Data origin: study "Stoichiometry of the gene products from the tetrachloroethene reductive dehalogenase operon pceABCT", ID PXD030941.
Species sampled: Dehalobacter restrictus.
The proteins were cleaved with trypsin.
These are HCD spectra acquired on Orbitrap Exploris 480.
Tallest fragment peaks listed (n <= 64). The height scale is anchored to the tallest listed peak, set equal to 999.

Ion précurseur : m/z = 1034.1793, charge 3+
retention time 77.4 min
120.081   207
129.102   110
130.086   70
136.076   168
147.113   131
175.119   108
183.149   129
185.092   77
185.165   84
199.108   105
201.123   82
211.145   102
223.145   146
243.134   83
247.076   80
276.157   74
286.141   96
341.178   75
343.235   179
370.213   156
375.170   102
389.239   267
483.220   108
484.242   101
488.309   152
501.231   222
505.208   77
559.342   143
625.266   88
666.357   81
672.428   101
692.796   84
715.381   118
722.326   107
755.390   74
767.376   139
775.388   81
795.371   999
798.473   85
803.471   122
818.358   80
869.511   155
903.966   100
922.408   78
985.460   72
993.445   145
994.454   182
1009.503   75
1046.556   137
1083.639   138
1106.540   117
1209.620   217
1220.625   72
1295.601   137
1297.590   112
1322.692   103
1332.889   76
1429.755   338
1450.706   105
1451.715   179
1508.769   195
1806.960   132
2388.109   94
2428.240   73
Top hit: KMDSYGIPTSSQPSIGELYNEMLAVIEK
Confidence in the match: confident, 99%
Formula: C136H218N32O46S2; Theoretical neutral mass: 3099.5144 Da; Backbone bonds with an ion: 14 of 27; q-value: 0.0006; From protein: DegV family EDD domain-containing protein (GQ588_07805, A0A857DIJ6); Location: 50-77; Organism: Dehalobacter restrictus; Measured neutral mass: 3099.516 Da; Order not shown by the fragments: K1-D3, S4-Y5, G6-I7, P8-Q12, P13-I15, G16-L18, N20-E21
Annotation: y(1) +K (147.113) | y(2) +E (276.157) | y(3) +I (389.239) | y(4) +V (488.309) | y(5) +A (559.342) | y(6) +L (672.428) | y(7) +M (803.471) | y(9) +NE (1046.556) | y(10) +Y (1209.620) | y(13) +GEL (1508.769) | b(3) +KMD (375.170) | b(5) +SY (625.266) | b(7) +GI (795.371) | b(12) (1295.601) | y(1)-H2O (129.102) | y(1)-NH3 (130.086) | a(7) (767.376) | int PTS (286.141) | int PSIGE (484.242) | int PTSSQ (501.231) | imm. Y (136.076)